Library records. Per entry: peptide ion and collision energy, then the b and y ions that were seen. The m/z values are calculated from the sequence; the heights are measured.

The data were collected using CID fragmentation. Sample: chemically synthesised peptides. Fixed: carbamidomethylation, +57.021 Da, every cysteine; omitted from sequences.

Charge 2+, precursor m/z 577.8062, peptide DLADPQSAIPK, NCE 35
229.118,32.01 <b2>|244.166,50.00 <y2>
258.163,2.00 <y5^2>|300.155,18.01 <b3>
357.250,13.00 <y3>|370.719,16.00 <y7^2>
415.182,42.99 <b4>|428.287,8.00 <y4>
463.751,25.00 <y9^2>|512.235,50.98 <b5>
515.319,6.00 <y5>|520.293,2.00 <y10^2>
640.294,5.00 <b6>|643.377,4.00 <y6>
727.326,5.00 <b7>|740.430,100.00 <y7>
798.363,14.00 <b8>|855.457,54.98 <y8>
911.447,97.02 <b9>|926.494,60.99 <y9>
1008.500,3.00 <b10>

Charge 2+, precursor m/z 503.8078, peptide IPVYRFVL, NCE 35
211.144,4.00 <b2>|310.213,2.00 <b3>
388.726,2.00 <b6^2>|398.739,3.00 <y6^2>
438.261,16.00 <b7^2>|447.266,100.00 <y7^2>
473.276,1.00 <b4>|534.340,2.00 <y4>
697.403,10.00 <y5>|776.445,1.00 <b6>
796.472,15.00 <y6>|875.514,3.00 <b7>
893.524,9.00 <y7>

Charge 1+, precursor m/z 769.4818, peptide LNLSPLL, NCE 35
228.134,1.00 <b2>|245.186,2.00 <y2>
341.218,3.00 <b3>|342.239,100.00 <y3>
428.250,18.99 <b4>|429.271,22.00 <y4>
525.303,6.00 <b5>|542.355,10.00 <y5>
638.387,49.00 <b6>|656.398,2.00 <y6>

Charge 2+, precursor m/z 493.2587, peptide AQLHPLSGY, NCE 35
182.081,43.99 <y1>|200.103,33.01 <b2>
239.103,35.01 <y2>|313.187,10.00 <b3>
326.135,29.00 <y3>|374.211,1.00 <b7^2>
393.711,3.00 <y7^2>|402.722,10.00 <b8^2>
439.219,2.00 <y4>|450.246,87.99 <b4>
457.740,10.00 <y8^2>|536.271,100.00 <y5>
547.299,2.00 <b5>|660.383,54.98 <b6>
673.330,28.00 <y6>|747.415,54.00 <b7>
786.414,91.02 <y7>|804.436,54.98 <b8>

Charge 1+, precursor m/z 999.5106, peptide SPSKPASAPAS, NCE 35
400.219,4.00 <b4>|432.209,1.00 <y5>
568.309,7.00 <b6>|600.299,52.98 <y7>
655.341,9.00 <b7>|726.378,100.00 <b8>
728.394,20.00 <y8>|815.426,25.00 <y9>
823.431,3.00 <b9>|894.468,15.00 <b10>
912.479,2.00 <y10>

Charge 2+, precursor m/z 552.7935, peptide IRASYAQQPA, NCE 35
187.108,29.00 <y2>|270.192,2.00 <b2>
315.166,5.00 <y3>|341.230,1.00 <b3>
395.714,4.00 <b7^2>|428.262,3.00 <b4>
443.225,4.00 <y4>|459.743,20.00 <b8^2>
496.251,2.00 <y9^2>|508.270,18.99 <b9^2>
514.262,5.00 <y5>|591.325,6.00 <b5>
662.362,7.00 <b6>|677.325,4.00 <y6>
790.421,20.00 <b7>|835.394,3.00 <y8>
918.479,100.00 <b8>

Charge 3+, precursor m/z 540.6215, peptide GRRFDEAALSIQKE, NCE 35
259.153,3.49 <y4^2>|276.155,10.47 <y2>
316.667,19.76 <b5^2>|370.231,1.16 <b3>
381.188,6.98 <b6^2>|394.729,1.16 <y7^2>
404.214,2.33 <y3>|416.707,2.33 <b7^2>
452.225,5.81 <b8^2>|494.769,3.49 <y9^2>
508.767,11.63 <b9^2>|517.299,3.49 <y4>
552.283,20.94 <y10^2>|604.330,2.33 <y5>
608.825,22.09 <b11^2>|632.326,5.81 <b5>
672.855,100.00 <b12^2>|703.867,2.33 <y12^2>
717.414,2.33 <y6>|736.902,26.73 <b13^2>
761.369,1.16 <b6>|859.488,1.16 <y8>
988.531,4.65 <y9>